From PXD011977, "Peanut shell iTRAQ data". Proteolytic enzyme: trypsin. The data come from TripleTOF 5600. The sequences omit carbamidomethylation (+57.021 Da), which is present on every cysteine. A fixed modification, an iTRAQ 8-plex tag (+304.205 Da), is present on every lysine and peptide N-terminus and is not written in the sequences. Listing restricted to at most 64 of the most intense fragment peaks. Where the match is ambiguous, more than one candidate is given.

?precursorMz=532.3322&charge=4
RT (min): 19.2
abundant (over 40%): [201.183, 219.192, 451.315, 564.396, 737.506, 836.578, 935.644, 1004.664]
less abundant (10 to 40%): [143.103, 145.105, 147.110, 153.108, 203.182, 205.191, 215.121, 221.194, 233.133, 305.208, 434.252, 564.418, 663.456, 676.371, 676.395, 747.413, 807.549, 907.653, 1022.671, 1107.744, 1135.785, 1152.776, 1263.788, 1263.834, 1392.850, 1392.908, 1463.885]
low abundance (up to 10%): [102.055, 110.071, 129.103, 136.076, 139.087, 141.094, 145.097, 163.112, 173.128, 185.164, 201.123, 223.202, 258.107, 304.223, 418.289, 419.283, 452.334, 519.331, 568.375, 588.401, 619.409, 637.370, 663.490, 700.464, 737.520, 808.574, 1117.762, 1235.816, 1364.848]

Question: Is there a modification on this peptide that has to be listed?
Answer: No.

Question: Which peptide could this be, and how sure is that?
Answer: KVVSLQEAVIK - 99%

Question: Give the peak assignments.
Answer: 451.315: y1, 564.396: y2, 737.506: b1, 836.578: b2, 1004.664: b4-H2O, 935.644: b3, 1022.671: b4, 1392.850: b7, 1263.834: b6, 1463.885: b8, 305.208: whole tag, 907.653: a3, 663.456: y3, 1117.762: b5-H2O, 1235.816: a6, 568.375: b5²⁺, 258.107: int(QE), 637.370: y9-NH3²⁺, 808.574: a2, 173.128: int(SL-CO), 201.123: int(SL), 102.055: imm(E)